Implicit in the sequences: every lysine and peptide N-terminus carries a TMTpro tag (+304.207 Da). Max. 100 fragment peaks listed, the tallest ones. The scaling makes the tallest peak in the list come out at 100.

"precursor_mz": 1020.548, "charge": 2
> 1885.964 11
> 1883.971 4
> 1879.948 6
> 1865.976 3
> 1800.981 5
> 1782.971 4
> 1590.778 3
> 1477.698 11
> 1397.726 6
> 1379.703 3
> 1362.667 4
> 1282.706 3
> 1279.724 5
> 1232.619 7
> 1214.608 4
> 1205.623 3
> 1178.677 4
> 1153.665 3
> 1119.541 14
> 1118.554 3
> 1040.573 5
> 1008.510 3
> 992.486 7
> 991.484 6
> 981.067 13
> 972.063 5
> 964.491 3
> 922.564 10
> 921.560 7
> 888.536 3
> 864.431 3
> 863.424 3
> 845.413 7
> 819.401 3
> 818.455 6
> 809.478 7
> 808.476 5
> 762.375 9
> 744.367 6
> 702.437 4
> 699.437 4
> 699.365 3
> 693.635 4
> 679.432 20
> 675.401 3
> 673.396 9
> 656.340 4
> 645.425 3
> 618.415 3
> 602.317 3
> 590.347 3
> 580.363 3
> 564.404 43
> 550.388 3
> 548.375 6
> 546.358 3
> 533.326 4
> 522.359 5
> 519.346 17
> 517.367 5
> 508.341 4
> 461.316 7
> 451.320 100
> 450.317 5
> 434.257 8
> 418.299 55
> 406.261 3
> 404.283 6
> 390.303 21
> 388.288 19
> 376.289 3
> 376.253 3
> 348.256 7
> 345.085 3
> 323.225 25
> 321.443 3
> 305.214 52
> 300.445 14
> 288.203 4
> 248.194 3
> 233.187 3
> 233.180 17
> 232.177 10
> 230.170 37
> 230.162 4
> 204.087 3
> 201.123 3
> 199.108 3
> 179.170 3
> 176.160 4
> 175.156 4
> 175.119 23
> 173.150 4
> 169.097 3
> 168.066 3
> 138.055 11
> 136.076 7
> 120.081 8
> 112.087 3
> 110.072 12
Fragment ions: {"y1 +K": 451.320, "y2 +L": 564.404, "y3 +D": 679.432, "y4 +E": 808.476, "y5 +L": 921.560, "b1 +L": 418.299, "b2 +T": 519.346, "b3 +Y(ph)": 762.375, "b4 +T": 863.424, "b5 +Q": 991.484, "b6 +Q": 1119.541, "b7 +L": 1232.619, "b3-H2O": 744.367, "b4-H2O": 845.413, "b7-H2O": 1214.608, "a1": 390.303, "immonium Y": 136.076, "cleaved tag": 305.214, "b5 iso1": 992.486}
Candidate: LTY(ph)TQQLEDLK
Chance of being right: 99%
Formula: C76[13C]14H149N16[15N]4O30P
Calculated mass: 2039.0837 Da
Explained intensity: 44%
Bonds covered: 10 of 10
Protein: Myosin-7 (MYH7, P12883)
Location: 1306-1316
Neutral mass: 2039.081 Da
Residues the ladder does not order: none

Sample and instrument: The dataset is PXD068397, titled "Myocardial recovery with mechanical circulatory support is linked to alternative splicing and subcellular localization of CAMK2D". Species: Homo sapiens. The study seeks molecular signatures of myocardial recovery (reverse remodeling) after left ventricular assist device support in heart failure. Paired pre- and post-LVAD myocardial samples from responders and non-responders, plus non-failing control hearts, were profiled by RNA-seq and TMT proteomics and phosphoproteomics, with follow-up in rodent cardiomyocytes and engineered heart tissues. Heart tissue reduced/alkylated (TCEP, chloroacetamide), SP3 Lys-C/trypsin digestion, TiO2 then Fe-NTA phosphopeptide enrichment, TMTpro labelling, high-pH reversed-phase fractionation into 12 fractions, nanoLC C18 on Q Exactive HF-X, DDA top15 HCD. The proteins underwent trypsin digestion. Measured on Q Exactive HF-X. Multiply charged fragments may be listed at their singly charged m/z, since the data were charge-deconvoluted.